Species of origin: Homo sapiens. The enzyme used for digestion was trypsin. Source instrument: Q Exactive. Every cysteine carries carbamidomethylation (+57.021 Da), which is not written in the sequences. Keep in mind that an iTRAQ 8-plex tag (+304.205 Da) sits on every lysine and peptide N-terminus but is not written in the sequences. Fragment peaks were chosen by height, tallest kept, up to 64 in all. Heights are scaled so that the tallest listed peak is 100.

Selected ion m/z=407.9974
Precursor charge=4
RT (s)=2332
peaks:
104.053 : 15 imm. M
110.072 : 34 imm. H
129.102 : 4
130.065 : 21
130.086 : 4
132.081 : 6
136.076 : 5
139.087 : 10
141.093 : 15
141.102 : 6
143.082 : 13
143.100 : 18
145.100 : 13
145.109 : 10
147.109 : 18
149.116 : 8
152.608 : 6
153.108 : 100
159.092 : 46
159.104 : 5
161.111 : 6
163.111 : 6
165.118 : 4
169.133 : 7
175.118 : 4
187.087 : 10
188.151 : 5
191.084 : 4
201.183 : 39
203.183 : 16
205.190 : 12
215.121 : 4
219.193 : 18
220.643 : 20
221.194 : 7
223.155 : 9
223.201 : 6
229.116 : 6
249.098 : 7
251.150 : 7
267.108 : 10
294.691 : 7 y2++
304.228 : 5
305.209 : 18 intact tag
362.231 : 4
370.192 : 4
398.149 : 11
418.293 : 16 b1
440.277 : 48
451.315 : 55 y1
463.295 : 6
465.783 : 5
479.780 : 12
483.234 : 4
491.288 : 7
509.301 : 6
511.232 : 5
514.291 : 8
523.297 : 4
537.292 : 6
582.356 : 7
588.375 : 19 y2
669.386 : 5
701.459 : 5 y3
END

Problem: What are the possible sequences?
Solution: ILMEHIHK (fairly confident, 95%)

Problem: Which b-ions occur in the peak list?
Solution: b1.

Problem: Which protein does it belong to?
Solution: Large ribosomal subunit protein eL19 (RPL19, P84098), residues 137 to 144.

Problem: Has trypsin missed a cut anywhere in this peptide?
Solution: There are none.

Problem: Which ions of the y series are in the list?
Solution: y1, y2 and y3.